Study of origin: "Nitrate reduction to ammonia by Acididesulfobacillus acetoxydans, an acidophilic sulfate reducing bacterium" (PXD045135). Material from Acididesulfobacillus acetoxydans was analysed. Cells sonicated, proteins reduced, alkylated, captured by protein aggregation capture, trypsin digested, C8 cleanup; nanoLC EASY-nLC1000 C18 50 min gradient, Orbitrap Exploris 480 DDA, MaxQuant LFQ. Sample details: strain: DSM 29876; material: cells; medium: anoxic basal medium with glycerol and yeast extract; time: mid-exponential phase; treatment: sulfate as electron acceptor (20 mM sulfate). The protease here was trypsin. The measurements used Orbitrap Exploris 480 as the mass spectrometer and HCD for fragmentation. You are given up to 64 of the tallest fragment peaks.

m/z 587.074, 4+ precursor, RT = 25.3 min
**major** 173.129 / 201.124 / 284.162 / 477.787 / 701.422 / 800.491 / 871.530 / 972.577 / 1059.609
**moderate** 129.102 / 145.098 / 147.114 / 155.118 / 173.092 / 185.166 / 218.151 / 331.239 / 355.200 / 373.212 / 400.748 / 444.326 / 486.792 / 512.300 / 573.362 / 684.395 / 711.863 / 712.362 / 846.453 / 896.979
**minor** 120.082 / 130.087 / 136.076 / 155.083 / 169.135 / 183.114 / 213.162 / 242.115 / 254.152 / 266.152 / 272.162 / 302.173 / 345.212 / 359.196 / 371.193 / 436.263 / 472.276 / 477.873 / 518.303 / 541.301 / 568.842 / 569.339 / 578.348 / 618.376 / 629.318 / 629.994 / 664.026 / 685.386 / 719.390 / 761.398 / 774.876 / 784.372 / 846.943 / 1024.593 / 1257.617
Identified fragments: 120.082 imm F; 185.166 a2; 213.162 b2; 436.263 b5-H2O; 711.863 y14^2+; 712.362 y14^2+ M+1; 761.398 y15^2+; 846.453 y17^2+; 896.979 y18^2+
Sequence: LVSGPVTGLVGGSADRFVDGSAKR 0.90
Chemical formula: C101H169N31O33; Matched intensity: 10%; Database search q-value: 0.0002; From protein: HEAT repeat protein (DEACI_1546, A0A8S0VX56); Position in protein: 258-281; Organism: Acididesulfobacillus acetoxydans; Order not fixed by the main ion series: L1-V2, S3-V6, G8-L9, G11-R24
Likely co-fragmented peptide: LSTAVQELIAK, 2+, precursor 586.85. Ions: 147.114 y1; 201.124 b2; 218.151 y2; 302.173 b3; 331.239 y3; 373.212 b4; 573.362 y5; 701.422 y6; 800.491 y7; 871.530 y8; 972.577 y9; 1059.609 y10